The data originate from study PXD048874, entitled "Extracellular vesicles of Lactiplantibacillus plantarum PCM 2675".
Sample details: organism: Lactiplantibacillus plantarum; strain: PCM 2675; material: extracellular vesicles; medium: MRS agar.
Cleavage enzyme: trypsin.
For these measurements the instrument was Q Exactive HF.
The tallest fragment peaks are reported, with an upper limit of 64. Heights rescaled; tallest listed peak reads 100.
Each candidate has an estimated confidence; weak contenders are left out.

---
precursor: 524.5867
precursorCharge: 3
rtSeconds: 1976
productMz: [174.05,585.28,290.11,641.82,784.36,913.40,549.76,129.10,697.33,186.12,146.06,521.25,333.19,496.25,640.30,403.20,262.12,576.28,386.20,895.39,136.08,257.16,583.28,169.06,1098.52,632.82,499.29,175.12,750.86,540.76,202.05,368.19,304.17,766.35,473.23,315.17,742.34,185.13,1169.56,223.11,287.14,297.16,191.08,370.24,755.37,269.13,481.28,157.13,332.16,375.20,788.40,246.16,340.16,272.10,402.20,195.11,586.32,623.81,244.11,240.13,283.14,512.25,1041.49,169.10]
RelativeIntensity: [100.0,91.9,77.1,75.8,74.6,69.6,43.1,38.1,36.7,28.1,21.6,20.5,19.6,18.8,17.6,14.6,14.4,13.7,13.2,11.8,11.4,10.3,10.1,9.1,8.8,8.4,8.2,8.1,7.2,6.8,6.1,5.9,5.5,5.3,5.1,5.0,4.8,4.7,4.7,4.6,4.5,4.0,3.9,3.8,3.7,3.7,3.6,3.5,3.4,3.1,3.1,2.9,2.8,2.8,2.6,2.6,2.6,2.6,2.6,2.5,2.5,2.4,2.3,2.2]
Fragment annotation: y1 (175.12) | y2 (246.16) | y3 (333.19) | y4 (496.25) | y5 (583.28) | y6 (640.30) | y7 (697.33) | y8 (784.36) | y9 (913.40) | y10 (1041.49) | y10(2+) (521.25) | y11 (1098.52) | y11(2+) (549.76) | y12 (1169.56) | y12(2+) (585.28) | y13(2+) (641.82) | y14(2+) (750.86) | b2 (290.11) | b3 (403.20) | b7 (788.40) | y5-H2O(2+) (283.14) | y7-H2O(2+) (340.16) | y8-H2O (766.35) | y9-H2O (895.39) | y10-H2O(2+) (512.25) | y11-H2O(2+) (540.76) | y12-H2O(2+) (576.28) | y13-H2O(2+) (632.82) | y14-NH3(2+) (742.34) | b2-H2O (272.10) | a2 (262.12) | a3 (375.20) | internal-IA-CO (157.13) | internal-IA (185.13) | internal-GK (186.12) | internal-AGK (257.16) | internal-GKE-H2O (297.16) | internal-W(diox)I-CO (304.17) | internal-GKE (315.17) | internal-W(diox)I (332.16) | internal-IAGK (370.24) | internal-AGKE (386.20) | internal-GKES (402.20) | imm(Y) (136.08)
Peptide call: AW(diox)IAGKESGGSYSAR - 90%
Elemental formula: C67H102N20O24; Calculated mass: 1570.7376 Da; Explained intensity: 77%; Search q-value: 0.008; Order taken from the database: none